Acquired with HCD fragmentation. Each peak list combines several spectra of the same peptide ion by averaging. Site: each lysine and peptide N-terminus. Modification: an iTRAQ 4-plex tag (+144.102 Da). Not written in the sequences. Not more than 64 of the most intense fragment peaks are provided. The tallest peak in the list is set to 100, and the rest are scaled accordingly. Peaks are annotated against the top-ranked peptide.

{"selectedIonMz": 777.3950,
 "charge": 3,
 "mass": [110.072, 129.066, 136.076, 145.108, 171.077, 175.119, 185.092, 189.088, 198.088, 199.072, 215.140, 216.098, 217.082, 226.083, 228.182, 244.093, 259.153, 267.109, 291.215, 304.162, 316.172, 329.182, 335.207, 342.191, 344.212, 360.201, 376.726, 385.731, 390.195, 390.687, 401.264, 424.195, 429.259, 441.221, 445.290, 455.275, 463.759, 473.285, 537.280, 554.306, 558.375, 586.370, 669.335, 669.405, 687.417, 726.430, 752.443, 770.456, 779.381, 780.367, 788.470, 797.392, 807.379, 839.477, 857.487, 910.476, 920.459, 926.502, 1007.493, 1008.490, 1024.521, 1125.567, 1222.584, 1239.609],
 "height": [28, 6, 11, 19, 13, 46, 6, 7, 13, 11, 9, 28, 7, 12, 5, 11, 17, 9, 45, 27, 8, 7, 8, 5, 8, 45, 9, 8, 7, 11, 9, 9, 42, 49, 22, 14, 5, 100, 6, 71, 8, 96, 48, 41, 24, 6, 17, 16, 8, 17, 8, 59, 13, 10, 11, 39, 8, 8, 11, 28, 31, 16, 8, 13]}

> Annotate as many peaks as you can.
110.072 [imm(H)], 145.108 [cleaved tag], 171.077 [int. TS-H2O], 175.119 [y1], 189.088 [int. TS], 198.088 [int. NT-H2O], 199.072 [int. SE-H2O], 215.140 [int. TI], 216.098 [int. NT], 217.082 [int. SE], 226.083 [int. EN-H2O], 244.093 [int. EN], 259.153 [b1], 267.109 [int. HE], 304.162 [y2], 329.182 [int. TNL], 342.191 [b2-H2O], 360.201 [b2], 390.195 [y6-H2O++], 390.687 [y6-NH3++], 424.195 [y3-NH3], 441.221 [y3], 445.290 [a3], 455.275 [b3-H2O], 473.285 [b3], 537.280 [y4-NH3], 554.306 [y4], 558.375 [a4], 586.370 [b4], 669.335 [y5], 669.405 [b5-H2O], 687.417 [b5], 770.456 [b6-H2O], 779.381 [y6-H2O], 780.367 [y6-NH3], 788.470 [b6], 797.392 [y6], 857.487 [b7-H2O], 910.476 [y7], 1007.493 [y8-NH3], 1024.521 [y8], 1125.567 [y9], 1222.584 [y10-NH3], 1239.609 [y10]

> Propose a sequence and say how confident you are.
NTIITTSSENTNLQDIHER
ID confidence: 0.99
Other possibilities: none in contention